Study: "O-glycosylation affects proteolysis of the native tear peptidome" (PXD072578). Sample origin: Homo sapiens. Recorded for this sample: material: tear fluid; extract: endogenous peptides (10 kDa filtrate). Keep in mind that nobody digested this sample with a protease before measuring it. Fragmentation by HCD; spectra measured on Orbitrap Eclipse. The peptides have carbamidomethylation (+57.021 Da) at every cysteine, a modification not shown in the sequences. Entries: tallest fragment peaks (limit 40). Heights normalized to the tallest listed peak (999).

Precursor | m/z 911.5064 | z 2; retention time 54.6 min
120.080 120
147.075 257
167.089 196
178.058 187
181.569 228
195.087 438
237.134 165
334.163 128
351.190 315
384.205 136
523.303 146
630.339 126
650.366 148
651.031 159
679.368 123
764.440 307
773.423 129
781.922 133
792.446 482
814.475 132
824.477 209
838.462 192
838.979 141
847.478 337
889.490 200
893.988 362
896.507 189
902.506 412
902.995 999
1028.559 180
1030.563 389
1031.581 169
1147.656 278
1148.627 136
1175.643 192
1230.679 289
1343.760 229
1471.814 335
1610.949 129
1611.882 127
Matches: {"GHRQLSLPRFPSVSLQ": "99%"}
Modifications: none
Theoretical neutral mass: 1821.0009 Da
Bond coverage: 11 of 15
Protein match: Proline-rich protein 4 (PRR4, Q16378)
Position in protein: 98-113
Taxon: Homo sapiens
Precursor neutral mass: 1820.998 Da
Order not fixed by the main ion series: G1-H2, P11-S14
Annotation:
m/z 147.075: y1
m/z 630.339: y6
m/z 1030.563: y9
m/z 1230.679: y11
m/z 1343.760: y12
m/z 1471.814: y13
m/z 814.475: y14^2+
m/z 195.087: b2
m/z 351.190: b3
m/z 679.368: b6
m/z 792.446: b7
m/z 889.490: b8
m/z 523.303: b9^2+
m/z 781.922: b14^2+
m/z 838.462: b15^2+
m/z 334.163: b3-NH3
m/z 1028.559: b9-NH3
m/z 1175.643: b10-NH3
m/z 773.423: b14-NH3^2+
m/z 902.506: precursor-H2O^2+
m/z 902.995: precursor-NH3^2+
m/z 120.080: imm(F)